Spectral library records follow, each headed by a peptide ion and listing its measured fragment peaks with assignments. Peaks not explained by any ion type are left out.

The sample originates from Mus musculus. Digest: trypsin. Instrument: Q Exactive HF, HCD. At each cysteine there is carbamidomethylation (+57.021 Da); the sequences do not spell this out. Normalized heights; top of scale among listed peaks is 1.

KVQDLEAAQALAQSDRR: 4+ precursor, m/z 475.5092
<peaks>
1. 175.12 / 1.000 = y1
2. 331.22 / 0.575 = y2
3. 423.23 / 0.216 = y7 2+
4. 458.75 / 0.263 = y8 2+
5. 471.26 / 0.368 = b4
6. 514.27 / 0.250 = y9-NH3 2+
7. 522.78 / 0.199 = y9 2+
8. 558.30 / 0.185 = y10 2+
9. 584.34 / 0.299 = b5
10. 713.39 / 0.307 = b6
11. 715.35 / 0.233 = y6-NH3
12. 784.42 / 0.217 = b7
</peaks>
Estimated confidence: 0.99

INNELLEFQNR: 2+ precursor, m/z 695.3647
<peaks>
1. 120.08 / 0.551 = imm(F)
2. 158.09 / 0.262 = y1-NH3
3. 175.12 / 1.000 = y1
4. 228.13 / 0.350 = b2
5. 342.18 / 0.336 = b3
6. 564.29 / 0.478 = y4
7. 693.33 / 0.387 = y5
8. 806.42 / 0.639 = y6
9. 919.49 / 0.343 = y7
10. 1048.54 / 0.313 = y8
11. 1162.59 / 0.574 = y9
</peaks>
Estimated confidence: 0.99

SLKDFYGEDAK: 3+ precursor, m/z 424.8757
<peaks>
1. 120.08 / 0.321 = imm(F)
2. 129.10 / 0.903 = y1-H2O
3. 130.09 / 0.221 = y1-NH3
4. 136.08 / 1.000 = imm(Y)
5. 147.11 / 0.300 = y1
6. 159.08 / 0.102 = int(GE-CO)
7. 173.13 / 0.420 = a2
8. 183.11 / 0.033 = b2-H2O
9. 187.07 / 0.135 = int(GE)
10. 200.14 / 0.070 = y2-H2O
11. 201.12 / 0.095 = b2
12. 218.15 / 0.419 = y2
13. 242.19 / 0.033 = int(LK)
14. 302.10 / 0.192 = int(GED)
15. 333.18 / 0.149 = y3
16. 373.14 / 0.041 = int(GEDA)
17. 391.20 / 0.069 = int(KDF)
18. 444.21 / 0.038 = y4-H2O
19. 444.25 / 0.123 = b4
20. 462.22 / 0.030 = y4
21. 519.24 / 0.412 = y5
22. 563.32 / 0.041 = a5
23. 591.31 / 0.130 = b5
24. 682.31 / 0.043 = y6
25. 944.40 / 0.034 = y8
</peaks>
Estimated confidence: 0.99

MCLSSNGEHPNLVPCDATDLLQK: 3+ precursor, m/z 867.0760
<peaks>
1. 110.07 / 0.239 = imm(H)
2. 129.10 / 0.379 = y1-H2O
3. 133.04 / 0.124 = imm(C(cam))
4. 147.11 / 0.200 = y1
5. 257.16 / 0.230 = y2-H2O
6. 258.15 / 0.378 = y2-NH3
7. 264.08 / 0.128 = a2
8. 275.17 / 0.145 = y2
9. 292.08 / 1.000 = b2
10. 325.19 / 0.220 = int(PNL)
11. 361.15 / 0.118 = int(CLS)
12. 373.12 / 0.242 = int(PCD)
13. 388.26 / 0.172 = y3
14. 405.16 / 0.225 = b3
15. 444.16 / 0.135 = int(PCDA)
16. 501.34 / 0.234 = y4
17. 660.23 / 0.476 = int(PCDATD)
18. 788.45 / 0.135 = y7
19. 903.48 / 0.123 = y8
20. 1063.50 / 0.112 = y9
21. 1160.56 / 0.876 = y10
22. 1583.81 / 0.121 = y14
</peaks>
Estimated confidence: 0.99

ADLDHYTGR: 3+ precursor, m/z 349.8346
<peaks>
1. 110.07 / 1.000 = imm(H)
2. 112.09 / 0.072 = imm(R-NH3)
3. 136.08 / 0.437 = imm(Y)
4. 158.09 / 0.282 = y1-NH3
5. 159.08 / 0.134 = a2
6. 175.12 / 0.637 = y1
7. 187.07 / 0.068 = b2
8. 232.14 / 0.100 = y2
9. 317.16 / 0.119 = y5 2+
10. 333.19 / 0.290 = y3
11. 374.67 / 0.072 = y6 2+
12. 496.25 / 0.537 = y4
13. 633.31 / 0.180 = y5
14. 748.34 / 0.093 = y6
</peaks>
Estimated confidence: 0.99